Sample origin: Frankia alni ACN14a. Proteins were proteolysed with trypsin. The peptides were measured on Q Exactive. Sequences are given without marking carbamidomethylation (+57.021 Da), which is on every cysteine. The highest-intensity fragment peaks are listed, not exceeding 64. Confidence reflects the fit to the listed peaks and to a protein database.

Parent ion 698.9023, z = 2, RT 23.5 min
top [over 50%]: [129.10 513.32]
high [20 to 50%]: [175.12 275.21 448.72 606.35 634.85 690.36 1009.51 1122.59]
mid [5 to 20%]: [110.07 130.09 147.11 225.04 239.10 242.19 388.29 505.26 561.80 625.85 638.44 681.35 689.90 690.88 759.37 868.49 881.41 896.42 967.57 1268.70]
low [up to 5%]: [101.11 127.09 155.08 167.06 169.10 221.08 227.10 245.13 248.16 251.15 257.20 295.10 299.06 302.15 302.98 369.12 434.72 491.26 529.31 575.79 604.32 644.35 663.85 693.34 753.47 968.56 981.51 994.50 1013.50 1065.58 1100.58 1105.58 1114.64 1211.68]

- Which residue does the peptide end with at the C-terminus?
  K (lysine).

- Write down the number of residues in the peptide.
  Residue count: 12.

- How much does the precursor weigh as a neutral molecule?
  A neutral mass of 1395.790 Da follows from (m/z − 1.00728) × 2.

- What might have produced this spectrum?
  KGPFVDDHLLKK
How sure: 99%

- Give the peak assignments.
  y1 147.11
y2 275.21
y3 388.29
y5 638.44
y6 753.47
y7 868.49
y8 967.57
y9 1114.64
y10 1211.68
y10²⁺ 606.35
y11 1268.70
y11²⁺ 634.85
b5 529.31
b6 644.35
b7 759.37
b8 896.42
b8²⁺ 448.72
b9 1009.51
b9²⁺ 505.26
b10 1122.59
b10²⁺ 561.80
b11²⁺ 625.85
y1-H2O 129.10
y1-NH3 130.09
y2-H2O 257.20
b2-NH3 169.10
b10-NH3 1105.58
a1 101.11
a9 981.51
p-H2O²⁺ 689.90
int. GP-CO 127.09
int. GP 155.08
int. LK 242.19
int. PF 245.13
int. HL 251.15
int. GPF 302.15
imm(H) 110.07